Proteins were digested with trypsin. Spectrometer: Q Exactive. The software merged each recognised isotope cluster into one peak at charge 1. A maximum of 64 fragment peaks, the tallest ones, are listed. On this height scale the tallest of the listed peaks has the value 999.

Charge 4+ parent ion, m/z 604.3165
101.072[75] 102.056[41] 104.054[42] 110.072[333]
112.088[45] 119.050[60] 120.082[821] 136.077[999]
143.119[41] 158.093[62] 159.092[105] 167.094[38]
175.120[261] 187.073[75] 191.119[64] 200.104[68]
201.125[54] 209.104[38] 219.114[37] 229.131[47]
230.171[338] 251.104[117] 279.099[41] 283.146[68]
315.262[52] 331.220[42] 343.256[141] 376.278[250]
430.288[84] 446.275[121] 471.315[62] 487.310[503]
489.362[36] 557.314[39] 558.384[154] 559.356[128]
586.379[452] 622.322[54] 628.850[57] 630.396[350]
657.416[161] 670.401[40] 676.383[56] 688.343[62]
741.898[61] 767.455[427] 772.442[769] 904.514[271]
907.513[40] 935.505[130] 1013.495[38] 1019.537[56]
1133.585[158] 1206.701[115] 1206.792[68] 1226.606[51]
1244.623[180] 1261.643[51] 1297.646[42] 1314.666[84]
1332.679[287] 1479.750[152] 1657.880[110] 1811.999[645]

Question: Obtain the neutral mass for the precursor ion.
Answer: Multiplying (m/z − 1.00728) by 4 gives a neutral mass of 2413.237 Da.

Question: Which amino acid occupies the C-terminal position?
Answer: Residue: arginine (R).

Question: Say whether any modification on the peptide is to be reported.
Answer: Yes. On the peptide: a TMT 6/10/11-plex tag on the N-terminus.

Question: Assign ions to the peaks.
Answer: imm Q 101.072, imm H 110.072, imm R-NH3 112.088, imm F 120.082, imm Y 136.077, y1-NH3 158.093, y1 175.120, internal-AD 187.073, internal-FA-CO 191.119, internal-AQ 200.104, internal-LS 201.125, internal-HA 209.104, internal-FA 219.114, y2-NH3 229.131, whole tag 230.171, internal-DY-CO 251.104, internal-DY 279.099, a1 315.262, b1 343.256, b2 430.288, y4 446.275, b3 487.310, a4 558.384, y5 559.356, b4 586.379, y11-H2O 2+ 622.322, y6 630.396, b5 657.416, y7 767.455, b6 772.442, y8 904.514, a7 907.513, b7 935.505, y9 1019.537, y10 1133.585, y11-NH3 1244.623, y11 1261.643, y12-H2O 1314.666, y12 1332.679, y13 1479.750

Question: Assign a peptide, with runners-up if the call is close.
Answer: [TMT6plex]-LSGVADYFAQNDHHALSLAR, 0.99

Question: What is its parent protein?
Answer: Carboxyltransferase (H16_A0177, Q0KF92), residues 241 to 260; number of other genes with the same peptide: 1.

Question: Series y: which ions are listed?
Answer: y1, y4, y5, y6, y7, y8, y9, y10, y11, y12 and y13.

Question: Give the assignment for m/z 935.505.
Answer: m/z 935.505 is labelled b7, which refers to the first 7 residues (LSGVADY), charge 1+.

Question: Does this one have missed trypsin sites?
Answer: No site was missed.